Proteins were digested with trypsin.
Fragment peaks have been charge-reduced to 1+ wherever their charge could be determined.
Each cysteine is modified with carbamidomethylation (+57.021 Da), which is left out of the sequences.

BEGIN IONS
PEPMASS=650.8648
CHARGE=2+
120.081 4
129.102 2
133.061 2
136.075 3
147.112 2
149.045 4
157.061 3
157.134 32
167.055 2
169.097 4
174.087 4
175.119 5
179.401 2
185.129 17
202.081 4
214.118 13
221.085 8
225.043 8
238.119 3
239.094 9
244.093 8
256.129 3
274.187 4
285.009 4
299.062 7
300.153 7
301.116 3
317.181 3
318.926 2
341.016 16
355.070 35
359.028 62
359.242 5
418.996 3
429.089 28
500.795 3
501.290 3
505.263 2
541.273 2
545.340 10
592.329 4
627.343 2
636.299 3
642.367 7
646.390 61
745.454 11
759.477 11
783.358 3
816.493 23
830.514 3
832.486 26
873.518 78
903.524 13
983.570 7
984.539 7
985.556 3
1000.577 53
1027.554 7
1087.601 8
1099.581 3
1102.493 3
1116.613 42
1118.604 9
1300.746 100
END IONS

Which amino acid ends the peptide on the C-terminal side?
It is arginine (R).

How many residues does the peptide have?
The peptide is 13 residues long.

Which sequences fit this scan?
1. VNSPASVATSVIR (confidence 98%)

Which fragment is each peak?
175.12 y1, 646.39 y6, 745.45 y7, 832.49 y8, 903.52 y9, 1000.58 y10, 500.80 y10²⁺, 1087.60 y11, 214.12 b2, 592.33 y12-H2O²⁺, 238.12 SPA-H2O internal, 256.13 SPA internal

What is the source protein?
Transcription factor capicua isoform X1 (LOC113499164, A0A7E5W3W3, Trichoplusia ni), residues 594 to 606.

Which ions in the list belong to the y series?
y1, y6, y7, y8, y9, y10 and y11.

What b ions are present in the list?
b2.